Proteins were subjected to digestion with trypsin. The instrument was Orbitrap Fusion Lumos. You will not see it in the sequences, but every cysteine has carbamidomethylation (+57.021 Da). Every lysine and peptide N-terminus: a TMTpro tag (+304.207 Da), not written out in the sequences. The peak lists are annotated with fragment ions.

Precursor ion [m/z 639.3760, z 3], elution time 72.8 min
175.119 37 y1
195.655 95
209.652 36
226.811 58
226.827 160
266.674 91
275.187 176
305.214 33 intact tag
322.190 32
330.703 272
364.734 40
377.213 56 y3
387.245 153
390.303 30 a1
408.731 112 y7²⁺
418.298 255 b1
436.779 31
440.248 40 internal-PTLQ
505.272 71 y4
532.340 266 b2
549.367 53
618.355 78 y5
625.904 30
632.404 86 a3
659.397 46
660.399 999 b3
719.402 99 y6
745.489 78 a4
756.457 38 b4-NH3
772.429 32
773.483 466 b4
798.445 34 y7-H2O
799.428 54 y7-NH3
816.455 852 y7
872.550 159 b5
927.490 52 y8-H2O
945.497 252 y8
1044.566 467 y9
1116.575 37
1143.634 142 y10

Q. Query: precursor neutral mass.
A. Mass (neutral) 1915.106 Da, computed as (m/z − 1.00728) × 3.

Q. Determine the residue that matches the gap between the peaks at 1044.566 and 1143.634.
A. The gap comes to 99.068. The residue that fits is valine (V), residue mass 99.068.

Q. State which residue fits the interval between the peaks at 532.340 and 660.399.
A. The peaks are 128.059 apart, matching glutamine (Q) with residue mass 128.059.

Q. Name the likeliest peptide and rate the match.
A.
1) INQLVVEPTLQTTR [99%]

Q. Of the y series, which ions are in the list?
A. y1, y3, y4, y5, y6, y7, y8, y9 and y10.